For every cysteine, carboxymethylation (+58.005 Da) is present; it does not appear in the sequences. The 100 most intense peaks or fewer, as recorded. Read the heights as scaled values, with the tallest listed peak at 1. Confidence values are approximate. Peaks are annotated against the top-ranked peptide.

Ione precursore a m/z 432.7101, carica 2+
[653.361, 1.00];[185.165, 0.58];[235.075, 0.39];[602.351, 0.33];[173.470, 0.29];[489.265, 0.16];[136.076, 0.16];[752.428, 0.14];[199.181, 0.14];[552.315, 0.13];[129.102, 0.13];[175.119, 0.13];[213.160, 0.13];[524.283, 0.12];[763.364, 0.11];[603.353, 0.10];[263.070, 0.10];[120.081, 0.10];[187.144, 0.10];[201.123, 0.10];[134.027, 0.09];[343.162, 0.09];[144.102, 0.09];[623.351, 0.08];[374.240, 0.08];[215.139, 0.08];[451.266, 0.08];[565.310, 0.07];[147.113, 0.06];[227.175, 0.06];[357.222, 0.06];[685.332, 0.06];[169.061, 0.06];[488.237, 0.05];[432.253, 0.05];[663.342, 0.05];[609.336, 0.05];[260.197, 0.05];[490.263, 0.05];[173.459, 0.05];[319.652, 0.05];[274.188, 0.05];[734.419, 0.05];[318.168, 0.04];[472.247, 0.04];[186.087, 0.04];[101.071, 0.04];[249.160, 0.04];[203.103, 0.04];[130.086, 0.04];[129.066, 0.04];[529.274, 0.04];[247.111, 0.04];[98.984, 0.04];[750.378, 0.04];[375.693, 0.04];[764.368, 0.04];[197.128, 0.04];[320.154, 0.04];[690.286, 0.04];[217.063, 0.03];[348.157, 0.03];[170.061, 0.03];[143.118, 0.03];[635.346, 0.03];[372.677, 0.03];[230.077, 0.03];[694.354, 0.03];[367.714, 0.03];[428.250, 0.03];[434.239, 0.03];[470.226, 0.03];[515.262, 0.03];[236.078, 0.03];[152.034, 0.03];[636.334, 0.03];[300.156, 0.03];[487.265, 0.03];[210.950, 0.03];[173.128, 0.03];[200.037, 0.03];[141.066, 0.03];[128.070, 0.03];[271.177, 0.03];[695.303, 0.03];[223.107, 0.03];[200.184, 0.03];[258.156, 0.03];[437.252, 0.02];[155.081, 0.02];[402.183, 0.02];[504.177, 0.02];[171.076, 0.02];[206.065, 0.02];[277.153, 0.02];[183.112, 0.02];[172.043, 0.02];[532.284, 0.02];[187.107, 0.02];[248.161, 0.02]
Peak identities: 235.075 (a2), 602.351 (y5), 489.265 (y4), 129.102 (y1-H2O), 763.364 (y6), 603.353 (y5 isotope), 263.070 (b2), 374.240 (y3), 147.113 (y1), 260.197 (y2), 130.086 (y1-NH3), 764.368 (y6 isotope), 348.157 (a3), 236.078 (a2 isotope)
Assignment: TCLDNLK
Reliability: very high, 99%
Chemical formula: C35H61N9O14S
Calculated monoisotopic mass: 863.4059 Da
Bond coverage: 6 of 6
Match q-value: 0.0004
Measured neutral mass: 863.406 Da
Order taken from the database: none

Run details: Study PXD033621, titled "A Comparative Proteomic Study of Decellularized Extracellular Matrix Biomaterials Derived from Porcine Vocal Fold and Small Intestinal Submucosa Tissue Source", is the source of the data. Organism of origin: Sus scrofa. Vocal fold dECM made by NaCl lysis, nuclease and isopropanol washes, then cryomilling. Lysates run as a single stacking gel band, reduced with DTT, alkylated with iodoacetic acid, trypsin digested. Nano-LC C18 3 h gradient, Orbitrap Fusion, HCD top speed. Experimental condition: material: vocal fold; treatment: decellularized. Enzyme: trypsin. Spectra were acquired on Orbitrap Fusion.